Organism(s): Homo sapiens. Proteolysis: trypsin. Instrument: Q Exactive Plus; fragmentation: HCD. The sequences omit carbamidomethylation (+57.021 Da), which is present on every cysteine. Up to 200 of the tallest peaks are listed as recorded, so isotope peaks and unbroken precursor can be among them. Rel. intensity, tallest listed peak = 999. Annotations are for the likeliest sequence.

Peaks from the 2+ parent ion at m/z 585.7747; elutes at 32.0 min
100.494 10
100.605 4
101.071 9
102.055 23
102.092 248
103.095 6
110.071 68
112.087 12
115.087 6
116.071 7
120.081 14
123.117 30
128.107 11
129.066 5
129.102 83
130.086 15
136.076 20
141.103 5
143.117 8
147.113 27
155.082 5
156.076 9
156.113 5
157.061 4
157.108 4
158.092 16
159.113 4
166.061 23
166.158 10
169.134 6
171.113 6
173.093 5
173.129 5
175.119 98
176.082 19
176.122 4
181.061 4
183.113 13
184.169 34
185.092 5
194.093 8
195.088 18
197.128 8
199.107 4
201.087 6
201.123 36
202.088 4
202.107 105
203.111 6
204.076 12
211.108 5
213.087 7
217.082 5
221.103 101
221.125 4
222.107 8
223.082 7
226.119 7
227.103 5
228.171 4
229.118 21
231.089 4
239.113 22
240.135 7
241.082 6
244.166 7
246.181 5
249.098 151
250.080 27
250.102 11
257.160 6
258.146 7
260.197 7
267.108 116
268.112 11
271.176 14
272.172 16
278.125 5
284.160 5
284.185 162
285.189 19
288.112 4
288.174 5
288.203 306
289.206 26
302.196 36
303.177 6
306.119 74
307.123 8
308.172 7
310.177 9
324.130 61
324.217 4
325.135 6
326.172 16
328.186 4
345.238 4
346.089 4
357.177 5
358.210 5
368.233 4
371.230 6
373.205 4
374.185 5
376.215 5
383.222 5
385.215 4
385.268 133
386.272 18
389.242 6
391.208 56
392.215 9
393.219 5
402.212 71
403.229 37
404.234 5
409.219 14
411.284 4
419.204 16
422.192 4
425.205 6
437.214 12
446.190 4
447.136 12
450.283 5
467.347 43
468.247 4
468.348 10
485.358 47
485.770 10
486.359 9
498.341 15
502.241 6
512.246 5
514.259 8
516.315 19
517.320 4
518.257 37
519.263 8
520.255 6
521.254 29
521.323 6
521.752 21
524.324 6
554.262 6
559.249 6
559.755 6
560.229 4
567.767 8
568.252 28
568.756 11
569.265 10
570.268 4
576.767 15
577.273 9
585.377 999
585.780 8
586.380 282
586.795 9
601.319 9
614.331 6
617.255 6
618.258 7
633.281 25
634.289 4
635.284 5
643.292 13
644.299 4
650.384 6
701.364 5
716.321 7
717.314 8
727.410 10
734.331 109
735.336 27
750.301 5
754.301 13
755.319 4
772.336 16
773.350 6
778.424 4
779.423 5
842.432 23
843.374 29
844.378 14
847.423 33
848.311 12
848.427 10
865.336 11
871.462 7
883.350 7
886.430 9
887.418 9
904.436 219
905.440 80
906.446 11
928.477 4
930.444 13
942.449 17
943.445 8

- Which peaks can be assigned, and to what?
  102.06 → a1
110.07 → immonium H
112.09 → immonium R-17
143.12 → int GI-28
157.11 → y1-18
158.09 → y1-17
171.11 → int GI
175.12 → y1
176.12 → y1 M+1
195.09 → int HG
217.08 → int TD
239.11 → a2
249.10 → b2-18
250.10 → b2-18 M+1
267.11 → b2
268.11 → b2 M+1
271.18 → y2-17
288.20 → y2
289.21 → y2 M+1
306.12 → b3-18
307.12 → b3-18 M+1
308.17 → int HGI
324.13 → b3
325.14 → b3 M+1
346.09 → int DDD
385.22 → y3-18
403.23 → y3
404.23 → y3 M+1
409.22 → a4
419.20 → b4-18
437.21 → b4
447.14 → int TDDD
512.25 → y9-18^2+
518.26 → y4
519.26 → y4 M+1
520.26 → b5-18
521.25 → y9^2+
521.75 → y9^2+ M+1
576.77 → p-18^2+
577.27 → p-18^2+ M+1
633.28 → y5
634.29 → y5 M+1
716.32 → y6-18
734.33 → y6
735.34 → y6 M+1
750.30 → b7-18
865.34 → b8-18
886.43 → y8-18
904.44 → y8
905.44 → y8 M+1
906.45 → y8 M+2

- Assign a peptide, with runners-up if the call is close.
  EHGITDDDLR (almost certain, 99%)
Likely also present: EVVAEEMAHR, charge 2, m/z 585.78; its peaks: b2 229.12, b3 328.19, y5 643.29, y6 772.34, y7 843.37, y8 942.45